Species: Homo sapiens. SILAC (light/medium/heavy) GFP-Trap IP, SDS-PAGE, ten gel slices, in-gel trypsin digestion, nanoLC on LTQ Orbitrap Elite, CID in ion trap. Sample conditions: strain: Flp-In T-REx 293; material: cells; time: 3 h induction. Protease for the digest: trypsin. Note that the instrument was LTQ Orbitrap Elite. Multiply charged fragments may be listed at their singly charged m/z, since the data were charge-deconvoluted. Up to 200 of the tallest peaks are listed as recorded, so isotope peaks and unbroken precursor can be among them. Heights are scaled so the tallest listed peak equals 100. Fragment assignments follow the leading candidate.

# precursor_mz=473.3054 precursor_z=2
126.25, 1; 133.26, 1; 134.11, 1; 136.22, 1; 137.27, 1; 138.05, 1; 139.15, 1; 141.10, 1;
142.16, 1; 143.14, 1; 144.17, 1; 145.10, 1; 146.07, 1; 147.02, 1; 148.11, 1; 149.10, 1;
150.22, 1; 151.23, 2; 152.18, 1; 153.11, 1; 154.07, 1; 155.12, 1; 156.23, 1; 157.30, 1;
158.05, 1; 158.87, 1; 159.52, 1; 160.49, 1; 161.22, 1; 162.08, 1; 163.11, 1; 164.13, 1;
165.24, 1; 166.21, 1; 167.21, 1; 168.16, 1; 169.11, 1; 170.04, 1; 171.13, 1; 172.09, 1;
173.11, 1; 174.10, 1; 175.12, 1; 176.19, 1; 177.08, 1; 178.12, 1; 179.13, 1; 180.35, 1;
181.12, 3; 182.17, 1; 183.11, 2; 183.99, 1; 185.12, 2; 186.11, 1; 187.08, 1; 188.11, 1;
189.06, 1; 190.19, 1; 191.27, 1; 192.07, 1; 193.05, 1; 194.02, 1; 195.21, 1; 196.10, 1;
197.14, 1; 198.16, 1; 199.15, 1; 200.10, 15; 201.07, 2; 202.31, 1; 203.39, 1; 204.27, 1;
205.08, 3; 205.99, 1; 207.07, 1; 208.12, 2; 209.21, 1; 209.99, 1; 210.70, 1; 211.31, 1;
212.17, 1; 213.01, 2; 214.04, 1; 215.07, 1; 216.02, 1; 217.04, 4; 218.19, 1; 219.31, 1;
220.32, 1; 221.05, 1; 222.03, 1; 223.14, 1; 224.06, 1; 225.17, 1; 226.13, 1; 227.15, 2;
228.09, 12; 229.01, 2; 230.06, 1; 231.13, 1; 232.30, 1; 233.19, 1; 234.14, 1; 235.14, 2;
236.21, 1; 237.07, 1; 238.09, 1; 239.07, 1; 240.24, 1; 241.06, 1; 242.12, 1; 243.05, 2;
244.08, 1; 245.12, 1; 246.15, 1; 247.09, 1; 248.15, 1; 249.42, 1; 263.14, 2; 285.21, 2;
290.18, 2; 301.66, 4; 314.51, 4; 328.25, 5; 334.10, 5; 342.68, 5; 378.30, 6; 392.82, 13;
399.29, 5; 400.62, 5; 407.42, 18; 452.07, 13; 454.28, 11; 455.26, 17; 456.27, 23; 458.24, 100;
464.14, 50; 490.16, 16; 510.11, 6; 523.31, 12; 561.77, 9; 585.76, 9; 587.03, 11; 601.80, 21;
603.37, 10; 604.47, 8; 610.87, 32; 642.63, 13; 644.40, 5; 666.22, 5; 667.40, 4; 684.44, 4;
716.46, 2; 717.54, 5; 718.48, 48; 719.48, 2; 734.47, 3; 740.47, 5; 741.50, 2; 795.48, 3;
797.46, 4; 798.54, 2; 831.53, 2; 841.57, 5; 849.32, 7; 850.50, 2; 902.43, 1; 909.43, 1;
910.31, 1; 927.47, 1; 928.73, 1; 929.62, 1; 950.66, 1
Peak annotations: 718.48 = y6, 455.26 = b4, 667.40 = b6, 795.48 = b7, 134.11 = y1-NH3, 719.48 = y6 isotope
Match: NINLIVQK[Label:2H(4)]
ID confidence: 80%
Neutral mass: 944.596 Da